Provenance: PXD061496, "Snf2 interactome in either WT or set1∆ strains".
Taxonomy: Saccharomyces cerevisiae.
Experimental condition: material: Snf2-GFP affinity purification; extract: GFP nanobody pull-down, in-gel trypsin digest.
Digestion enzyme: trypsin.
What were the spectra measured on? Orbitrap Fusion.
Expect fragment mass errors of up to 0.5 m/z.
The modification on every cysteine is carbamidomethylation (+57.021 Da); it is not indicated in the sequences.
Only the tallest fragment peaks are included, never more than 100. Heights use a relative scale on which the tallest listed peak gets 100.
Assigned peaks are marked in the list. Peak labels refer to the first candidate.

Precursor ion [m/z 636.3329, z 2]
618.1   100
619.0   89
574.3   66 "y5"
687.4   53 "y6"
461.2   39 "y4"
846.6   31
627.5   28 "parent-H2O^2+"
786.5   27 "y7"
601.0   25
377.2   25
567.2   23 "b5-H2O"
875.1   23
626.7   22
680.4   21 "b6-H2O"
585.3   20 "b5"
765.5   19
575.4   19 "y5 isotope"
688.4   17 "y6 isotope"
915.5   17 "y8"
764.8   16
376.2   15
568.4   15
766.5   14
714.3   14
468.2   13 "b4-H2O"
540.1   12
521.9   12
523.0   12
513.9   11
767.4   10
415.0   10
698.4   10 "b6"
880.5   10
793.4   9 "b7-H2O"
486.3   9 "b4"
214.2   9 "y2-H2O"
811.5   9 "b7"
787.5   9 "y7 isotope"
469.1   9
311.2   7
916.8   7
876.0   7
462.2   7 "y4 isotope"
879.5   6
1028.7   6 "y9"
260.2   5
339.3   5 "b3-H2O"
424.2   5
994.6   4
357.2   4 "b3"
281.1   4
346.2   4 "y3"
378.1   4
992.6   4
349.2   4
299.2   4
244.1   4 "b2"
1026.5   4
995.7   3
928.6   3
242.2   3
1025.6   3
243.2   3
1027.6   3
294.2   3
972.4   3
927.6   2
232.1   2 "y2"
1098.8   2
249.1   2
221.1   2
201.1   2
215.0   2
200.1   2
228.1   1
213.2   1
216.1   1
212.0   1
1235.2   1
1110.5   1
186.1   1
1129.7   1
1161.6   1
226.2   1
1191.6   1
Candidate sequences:
1. ENIEVILS[Formyl]NGR 80%
2. other 20%